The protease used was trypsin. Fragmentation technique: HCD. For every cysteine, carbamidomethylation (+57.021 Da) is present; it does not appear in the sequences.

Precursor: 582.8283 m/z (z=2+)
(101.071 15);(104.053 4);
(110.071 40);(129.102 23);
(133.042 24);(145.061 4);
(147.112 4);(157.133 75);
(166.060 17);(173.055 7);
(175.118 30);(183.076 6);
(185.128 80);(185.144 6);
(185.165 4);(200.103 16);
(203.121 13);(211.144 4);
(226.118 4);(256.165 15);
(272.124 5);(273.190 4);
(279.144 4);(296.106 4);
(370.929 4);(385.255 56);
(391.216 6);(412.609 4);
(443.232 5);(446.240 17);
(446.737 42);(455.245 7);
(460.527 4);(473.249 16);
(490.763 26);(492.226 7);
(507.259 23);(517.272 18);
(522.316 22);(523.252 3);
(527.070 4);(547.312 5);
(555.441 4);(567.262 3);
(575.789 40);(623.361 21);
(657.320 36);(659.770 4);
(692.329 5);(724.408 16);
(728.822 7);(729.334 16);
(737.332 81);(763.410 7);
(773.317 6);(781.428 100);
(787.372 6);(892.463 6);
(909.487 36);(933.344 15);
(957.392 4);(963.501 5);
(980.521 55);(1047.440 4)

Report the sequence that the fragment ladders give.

The neutral mass is 1163.642 Da for the 2+ precursor at m/z 582.8283.

The y-ion series, read from the C-terminus, with a start of 19.018 (water plus a proton):
y1 175.118: +156.100 = R
y3 385.255: +210.137 = a gap that may be L/I + P (this step gives no order)
y4 522.316: +137.061 = H
y5 623.361: +101.045 = T
y6 724.408: +101.047 = T
y7 781.428: +57.020 = G
y8 909.487: +128.059 = Q
y9 980.521: +71.034 = A
Last y ion to MH+: 184.13 = a gap that may be A + L/I (this step gives no order)

b ladder, starting at 1.007 for a proton, read from the N-terminus:
b2 185.128: +184.121 = a gap that may be A + L/I (this step gives no order)
b3 256.165: +71.037 = A

These singly charged ions give only part of the sequence: [gap 184.121]AQGTTH[gap 210.137]R.

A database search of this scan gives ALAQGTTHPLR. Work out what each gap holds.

AL accounts for the 184.121 gap (calc. 184.121).
PL accounts for the 210.137 gap (calc. 210.137).
Peptide mass: 1163.641 Da (calculated).

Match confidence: near certain, 99%
Peak assignments: 101.071 = immonium Q, 110.071 = immonium H, 157.133 = a2, 175.118 = y1, 185.128 = b2, 200.103 = int(AQ), 211.144 = int(PL), 256.165 = b3, 385.255 = y3, 391.216 = y7++, 446.240 = y8-H2O++, 446.737 = y8-NH3++, 455.245 = y8++, 490.763 = y9++, 522.316 = y4, 547.312 = y10++, 623.361 = y5, 724.408 = y6, 763.410 = y7-H2O, 781.428 = y7, 892.463 = y8-NH3, 909.487 = y8, 963.501 = y9-NH3, 980.521 = y9